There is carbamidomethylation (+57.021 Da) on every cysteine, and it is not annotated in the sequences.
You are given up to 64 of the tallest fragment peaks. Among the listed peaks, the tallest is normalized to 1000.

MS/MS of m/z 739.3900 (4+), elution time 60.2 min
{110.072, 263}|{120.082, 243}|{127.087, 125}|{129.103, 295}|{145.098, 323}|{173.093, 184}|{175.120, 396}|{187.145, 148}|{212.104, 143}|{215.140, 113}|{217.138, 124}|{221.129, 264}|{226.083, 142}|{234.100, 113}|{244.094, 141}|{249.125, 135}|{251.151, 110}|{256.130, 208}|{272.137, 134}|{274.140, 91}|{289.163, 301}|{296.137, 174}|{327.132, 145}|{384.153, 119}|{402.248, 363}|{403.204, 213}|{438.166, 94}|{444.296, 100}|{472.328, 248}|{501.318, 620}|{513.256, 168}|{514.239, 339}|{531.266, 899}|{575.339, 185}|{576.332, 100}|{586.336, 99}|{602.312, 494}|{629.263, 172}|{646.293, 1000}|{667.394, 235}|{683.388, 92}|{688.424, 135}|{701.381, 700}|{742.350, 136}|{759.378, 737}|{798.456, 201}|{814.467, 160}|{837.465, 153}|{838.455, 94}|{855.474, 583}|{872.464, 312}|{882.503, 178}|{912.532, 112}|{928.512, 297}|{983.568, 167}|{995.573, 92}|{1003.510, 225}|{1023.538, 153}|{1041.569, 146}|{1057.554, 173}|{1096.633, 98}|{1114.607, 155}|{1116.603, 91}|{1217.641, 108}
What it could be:
1. GPNDALLRWPFN[Deamidated]QKVTLMLLDQNNR, low
2. GPNDALLRWPFNQ[Deamidated]KVTLMLLDQNNR, very low
3. GPNDALLRWPFNQKVTLMLLDQNNR at M+1, very low
Organism: Homo sapiens | Neutral mass: 2953.531 Da
Peak annotations under the best match: y5 at 646.293, y4 at 531.266, y6 at 759.378, y1 at 175.120, y4-NH3 at 514.239, y7 at 872.464, y2 at 289.163, imm F at 120.082, y8 at 1003.510, y3 at 403.204, y5-NH3 at 629.263, y4-H2O at 513.256, b8 at 837.465, b9 at 1023.538, int(PND) at 327.132, y6-NH3 at 742.350, y2-NH3 at 272.137, a2 at 127.087, b4 at 384.153, y10 at 1217.641, b5-NH3 at 438.166

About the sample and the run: The biological source of the sample is Homo sapiens. Enzyme used for proteolysis: trypsin. The experiment used HCD for fragmentation.